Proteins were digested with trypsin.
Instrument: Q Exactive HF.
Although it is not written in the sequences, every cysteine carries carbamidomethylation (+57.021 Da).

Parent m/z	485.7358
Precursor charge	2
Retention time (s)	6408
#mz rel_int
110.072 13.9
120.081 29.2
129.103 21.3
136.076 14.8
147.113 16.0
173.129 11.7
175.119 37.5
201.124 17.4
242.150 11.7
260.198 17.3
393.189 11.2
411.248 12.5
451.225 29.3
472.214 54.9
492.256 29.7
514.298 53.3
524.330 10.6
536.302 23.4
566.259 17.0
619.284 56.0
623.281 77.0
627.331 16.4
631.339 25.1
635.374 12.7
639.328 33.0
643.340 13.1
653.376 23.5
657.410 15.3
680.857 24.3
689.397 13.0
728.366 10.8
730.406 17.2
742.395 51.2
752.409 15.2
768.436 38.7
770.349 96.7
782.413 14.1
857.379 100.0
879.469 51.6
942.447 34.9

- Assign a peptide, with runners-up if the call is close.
  LSFGDFER
Confidence: 99%

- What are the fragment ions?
  y7 at 857.379; y6 at 770.349; y5 at 623.281; y1 at 175.119; F immonium at 120.081; b2 at 201.124; y4 at 566.259; a2 at 173.129

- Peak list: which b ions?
  b2.

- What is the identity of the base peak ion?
  At m/z 857.379 the ion is y7, which denotes the last 7 residues (SFGDFER), charge 1+.